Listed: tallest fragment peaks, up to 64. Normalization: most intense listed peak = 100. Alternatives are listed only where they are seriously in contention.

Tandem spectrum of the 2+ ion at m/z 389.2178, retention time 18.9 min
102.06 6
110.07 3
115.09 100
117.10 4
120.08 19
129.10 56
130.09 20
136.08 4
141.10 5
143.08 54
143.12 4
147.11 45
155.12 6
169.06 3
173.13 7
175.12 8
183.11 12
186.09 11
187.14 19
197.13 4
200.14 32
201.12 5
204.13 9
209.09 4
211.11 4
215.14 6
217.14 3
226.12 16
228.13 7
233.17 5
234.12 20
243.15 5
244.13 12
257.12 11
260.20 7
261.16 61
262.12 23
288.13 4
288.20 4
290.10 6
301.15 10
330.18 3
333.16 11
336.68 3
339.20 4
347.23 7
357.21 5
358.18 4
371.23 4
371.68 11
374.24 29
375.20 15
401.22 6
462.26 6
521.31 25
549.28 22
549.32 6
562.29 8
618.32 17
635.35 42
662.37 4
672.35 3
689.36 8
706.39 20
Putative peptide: AANFLNK
Assignment confidence: 99%
Molecular formula: C35H56N10O10 | Calculated mass: 776.4181 Da | Matched intensity: 72% | Cleavages seen: 6 of 6 | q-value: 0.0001 | Precursor neutral mass: 776.421 Da | Peptide ends: one end was not made by the enzyme | Order not shown by the fragments: none
Explained peaks: {"a2": 115.09, "immonium F": 120.08, "y1-H2O": 129.10, "y1-NH3": 130.09, "b2": 143.08, "y1": 147.11, "AN internal": 186.09, "LN-CO internal": 200.14, "LN internal": 228.13, "NF-CO internal": 234.12, "y2-H2O": 243.15, "y2-NH3": 244.13, "b3": 257.12, "y2": 261.16, "NF internal": 262.12, "ANF internal": 333.16, "y3-NH3": 357.21, "y3": 374.24, "NFL internal": 375.20, "y4": 521.31, "y5-NH3": 618.32, "y5": 635.35, "y6-NH3": 689.36, "y6": 706.39}

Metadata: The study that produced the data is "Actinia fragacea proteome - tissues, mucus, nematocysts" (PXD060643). Material from Actinia fragacea was analysed. Recorded for this sample: extract: SDT buffer protein extract, trypsin digest. Digested with trypsin. Fragmentation by HCD; spectra measured on Q Exactive HF.